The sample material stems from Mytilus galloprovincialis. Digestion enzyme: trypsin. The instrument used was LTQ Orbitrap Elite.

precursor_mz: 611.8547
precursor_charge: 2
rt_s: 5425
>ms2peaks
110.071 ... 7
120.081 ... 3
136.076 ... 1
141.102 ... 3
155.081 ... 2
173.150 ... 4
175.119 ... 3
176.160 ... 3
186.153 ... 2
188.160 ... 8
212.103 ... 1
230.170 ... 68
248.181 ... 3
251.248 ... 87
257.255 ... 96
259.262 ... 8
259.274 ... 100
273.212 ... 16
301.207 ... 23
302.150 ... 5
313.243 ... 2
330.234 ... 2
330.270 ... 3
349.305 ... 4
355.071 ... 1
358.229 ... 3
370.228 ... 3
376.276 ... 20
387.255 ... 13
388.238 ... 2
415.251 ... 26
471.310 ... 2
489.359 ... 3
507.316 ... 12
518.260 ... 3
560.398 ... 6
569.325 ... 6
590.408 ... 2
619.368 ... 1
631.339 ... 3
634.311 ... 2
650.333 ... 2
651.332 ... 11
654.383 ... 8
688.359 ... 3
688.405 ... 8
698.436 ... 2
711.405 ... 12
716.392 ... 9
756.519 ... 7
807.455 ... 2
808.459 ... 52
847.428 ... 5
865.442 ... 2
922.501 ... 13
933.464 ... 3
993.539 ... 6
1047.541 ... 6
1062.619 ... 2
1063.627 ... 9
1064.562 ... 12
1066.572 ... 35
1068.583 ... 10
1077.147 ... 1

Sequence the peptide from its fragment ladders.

The neutral mass calculated from the precursor m/z 611.8547 and charge 2+ is 1221.695 Da.

y series, C-terminal residue first, counted from water plus a proton (19.018):
y1 376.276: +357.258 = K(+229.16)
y2 507.316: +131.040 = M
y3 654.383: +147.067 = F
y4 711.405: +57.022 = G
y5 808.459: +97.054 = P
y6 922.501: +114.042 = N
From the last y ion up to MH+: 300.20 = A with the terminal +229.16

b ions in order from the N-terminus, measured from a proton (1.007):
b1 301.207: +300.200 = A with the terminal +229.16
b2 415.251: +114.044 = N
b4 569.325: +154.074 = a gap consistent with G + P
b5 716.392: +147.067 = F
b6 847.428: +131.036 = M
The last b ion falls 357.26 short of MH+ minus water, which corresponds to K(+229.16)

The peptide that matches is [TMT6plex]-ANPGFMK[TMT6plex], with a calculated mass of 1221.695 Da.

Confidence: 0.99
Fragment assignments: 376.276 y1, 507.316 y2, 654.383 y3, 711.405 y4, 808.459 y5, 922.501 y6, 301.207 b1, 415.251 b2, 569.325 b4, 716.392 b5, 847.428 b6, 273.212 a1, 387.255 a2, 302.150 internal-PGF, 120.081 immonium F, 230.170 whole tag